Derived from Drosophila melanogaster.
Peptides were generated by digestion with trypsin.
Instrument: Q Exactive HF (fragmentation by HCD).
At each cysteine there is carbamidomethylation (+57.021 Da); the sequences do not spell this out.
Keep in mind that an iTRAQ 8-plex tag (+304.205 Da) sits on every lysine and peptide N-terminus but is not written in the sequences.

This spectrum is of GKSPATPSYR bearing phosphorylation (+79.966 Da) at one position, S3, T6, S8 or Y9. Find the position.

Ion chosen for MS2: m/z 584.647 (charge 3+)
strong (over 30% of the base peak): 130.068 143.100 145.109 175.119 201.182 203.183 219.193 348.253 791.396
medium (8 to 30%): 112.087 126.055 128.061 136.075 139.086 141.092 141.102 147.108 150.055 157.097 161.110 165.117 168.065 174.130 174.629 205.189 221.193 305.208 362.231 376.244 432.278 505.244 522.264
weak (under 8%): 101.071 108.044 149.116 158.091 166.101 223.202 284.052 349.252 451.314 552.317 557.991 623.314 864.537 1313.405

The modified site is S3, giving GKS(+79.97)PATPSYR. S3 fits y5 at 623.314 and y7 at 791.396; the alternative, T6, fails to. y4 at 522.264, y5 at 623.314 and y7 at 791.396 will fit S3 but will not fit S8. The signal assigned to y4 at 522.264, y5 at 623.314 and y7 at 791.396 is compatible with S3 and not with Y9.

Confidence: 99%
Assigned peaks:
mz,ion
175.119,y1
791.396,y7
136.075,imm. Y
362.231,b1
522.264,y4
505.244,y4-NH3
432.278,b3-H3PO4^2
112.087,imm. R-NH3
623.314,y5
158.091,y1-NH3